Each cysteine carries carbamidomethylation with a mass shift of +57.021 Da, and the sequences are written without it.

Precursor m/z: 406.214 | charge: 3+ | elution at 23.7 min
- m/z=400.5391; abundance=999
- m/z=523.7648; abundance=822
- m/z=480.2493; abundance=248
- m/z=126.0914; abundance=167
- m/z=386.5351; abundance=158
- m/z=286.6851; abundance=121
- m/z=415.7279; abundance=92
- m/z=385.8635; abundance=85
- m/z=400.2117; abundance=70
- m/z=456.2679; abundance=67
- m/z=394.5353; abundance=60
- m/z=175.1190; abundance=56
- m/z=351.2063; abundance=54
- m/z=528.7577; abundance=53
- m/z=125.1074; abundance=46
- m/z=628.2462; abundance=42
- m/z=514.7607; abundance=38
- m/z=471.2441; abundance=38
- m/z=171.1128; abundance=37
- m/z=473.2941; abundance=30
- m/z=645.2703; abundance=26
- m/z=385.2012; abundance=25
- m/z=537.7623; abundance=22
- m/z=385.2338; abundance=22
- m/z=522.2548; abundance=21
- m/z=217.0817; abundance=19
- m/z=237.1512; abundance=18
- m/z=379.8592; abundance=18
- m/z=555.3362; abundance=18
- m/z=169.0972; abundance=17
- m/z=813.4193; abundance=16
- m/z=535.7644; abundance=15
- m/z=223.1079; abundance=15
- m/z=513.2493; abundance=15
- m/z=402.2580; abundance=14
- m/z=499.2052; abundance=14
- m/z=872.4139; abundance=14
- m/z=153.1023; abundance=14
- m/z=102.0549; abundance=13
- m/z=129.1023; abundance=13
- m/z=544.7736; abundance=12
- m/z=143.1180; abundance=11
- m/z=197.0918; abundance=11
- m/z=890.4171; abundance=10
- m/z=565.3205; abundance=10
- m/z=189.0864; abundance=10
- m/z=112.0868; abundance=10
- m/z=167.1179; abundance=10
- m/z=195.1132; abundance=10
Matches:
1) [Acetyl]-KSEEEVAARR (almost certain)
Modified residues: acetylation on the N-terminus | Calculated monoisotopic mass: 1215.6208 Da | Share of listed intensity explained: 78% | Bonds covered: 8 of 9 | Species: Homo sapiens | Precursor neutral mass: 1215.620 Da | Stretches of unproven order: A8-R9
Assignments: 175.1190 y(1); 402.2580 y(3); 473.2941 y(4); 237.1512 y(4)^2; 286.6851 y(5)^2; 351.2063 y(6)^2; 415.7279 y(7)^2; 480.2493 y(8)^2; 523.7648 y(9)^2; 171.1128 b(1); 645.2703 b(5); 385.2338 y(3)-NH3; 456.2679 y(4)-NH3; 555.3362 y(5)-NH3; 813.4193 y(7)-NH3; 471.2441 y(8)-H2O^2; 514.7607 y(9)-H2O^2; 499.2052 b(4)-NH3; 628.2462 b(5)-NH3; 513.2493 b(9)-NH3^2; 143.1180 a(1); 400.2117 p-H2O^3; 400.5391 p-NH3^3; 189.0864 internal-SE-CO; 217.0817 internal-SE; 102.0549 imm(E); 112.0868 imm(R-NH3)

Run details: The sample was taken from Homo sapiens. For digestion, trypsin was used. Fragmentation was done with HCD.